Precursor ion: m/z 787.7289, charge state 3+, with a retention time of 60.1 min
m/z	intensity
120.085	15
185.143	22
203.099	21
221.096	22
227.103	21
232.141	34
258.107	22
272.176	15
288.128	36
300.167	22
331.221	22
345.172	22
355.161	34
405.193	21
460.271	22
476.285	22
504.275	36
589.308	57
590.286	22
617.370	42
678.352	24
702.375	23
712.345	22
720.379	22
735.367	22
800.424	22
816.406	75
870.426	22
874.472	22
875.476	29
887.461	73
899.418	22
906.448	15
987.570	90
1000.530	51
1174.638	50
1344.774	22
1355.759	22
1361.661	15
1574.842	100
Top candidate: YGALVIC[Carbamidomethyl]ETPEQIANLEEVGR (strong, 90%)
Formula: C102H165N27O35S | Mass error: -1.4 ppm | Share of listed intensity explained: 37% | Backbone bonds with an ion: 9 of 20 | Neutral mass: 2360.165 Da | Residues the ladder does not order: Y1-G2, A3-V5, C7-E8, T9-Q12, L16-V19, G20-R21
Fragment annotation:
- b2+, 221.096
- y2+, 232.141
- PEQ internal, 355.161
- a5+, 476.285
- b5+, 504.275
- b6+, 617.370
- y6+, 702.375
- y7+, 816.406
- y8-NH3+, 870.426
- y8+, 887.461
- b8+, 906.448
- y9+, 1000.530
- b12+, 1361.661

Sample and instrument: Proteolytic enzyme: trypsin.